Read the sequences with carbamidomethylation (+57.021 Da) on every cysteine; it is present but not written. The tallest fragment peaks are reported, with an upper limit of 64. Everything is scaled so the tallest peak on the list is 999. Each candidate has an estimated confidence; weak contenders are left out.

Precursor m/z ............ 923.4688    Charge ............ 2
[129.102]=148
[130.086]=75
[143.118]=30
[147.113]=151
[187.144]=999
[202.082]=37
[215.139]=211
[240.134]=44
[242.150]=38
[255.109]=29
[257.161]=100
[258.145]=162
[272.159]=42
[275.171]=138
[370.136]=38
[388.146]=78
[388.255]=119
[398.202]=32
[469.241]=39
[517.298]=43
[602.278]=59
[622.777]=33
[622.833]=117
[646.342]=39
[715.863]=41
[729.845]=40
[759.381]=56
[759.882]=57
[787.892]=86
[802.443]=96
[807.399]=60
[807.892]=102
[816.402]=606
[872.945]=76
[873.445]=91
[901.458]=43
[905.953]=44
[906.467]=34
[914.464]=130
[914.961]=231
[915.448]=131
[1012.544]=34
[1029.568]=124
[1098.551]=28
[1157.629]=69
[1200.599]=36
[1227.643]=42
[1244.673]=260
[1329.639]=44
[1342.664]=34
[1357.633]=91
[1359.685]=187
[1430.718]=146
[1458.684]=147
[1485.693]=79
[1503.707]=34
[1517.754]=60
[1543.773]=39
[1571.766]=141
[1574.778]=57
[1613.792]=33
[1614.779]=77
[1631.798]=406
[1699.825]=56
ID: TIGGSADSQNLREELQK [0.99]
PTMs: none
Theoretical neutral mass: 1844.9228 Da
Bond coverage: 15 of 16
Species: Bos taurus
Observed mass: 1844.923 Da
Specificity: one end was not made by the enzyme
Peak labels: 129.102 (y1-H2O) | 130.086 (y1-NH3) | 147.113 (y1) | 187.144 (a2) | 202.082 (internal GGS) | 215.139 (b2) | 242.150 (internal LQ) | 257.161 (y2-H2O) | 258.145 (y2-NH3) | 272.159 (b3) | 275.171 (y2) | 388.255 (y3) | 398.202 (b5-H2O) | 469.241 (b6-H2O) | 517.298 (y4) | 602.278 (b7) | 622.833 (y10++) | 646.342 (y5) | 715.863 (y12++) | 729.845 (b14++) | 759.381 (y13++) | 759.882 (y13++ M+1) | 787.892 (y14++) | 802.443 (y6) | 807.399 (y15-H2O++) | 807.892 (y15-NH3++) | 816.402 (y15++) | 872.945 (y16++) | 873.445 (y16++ M+1) | 914.464 (prec-H2O++) | 914.961 (prec-NH3++) | 1012.544 (y8-NH3) | 1029.568 (y8) | 1157.629 (y9) | 1200.599 (b12) | 1227.643 (y10-NH3) | 1329.639 (b13) | 1342.664 (y11-NH3) | 1359.685 (y11) | 1430.718 (y12) | 1458.684 (b14) | 1517.754 (y13) | 1543.773 (a15) | 1571.766 (b15) | 1574.778 (y14) | 1613.792 (y15-H2O) | 1614.779 (y15-NH3) | 1631.798 (y15) | 1699.825 (b16)

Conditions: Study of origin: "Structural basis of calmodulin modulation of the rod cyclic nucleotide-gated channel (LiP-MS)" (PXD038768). The origin of the sample is Bos taurus. Conditions of this sample: material: rod outer segment membranes. Proteolysis was carried out with trypsin. Instrument: Orbitrap Exploris 480 (fragmentation by HCD).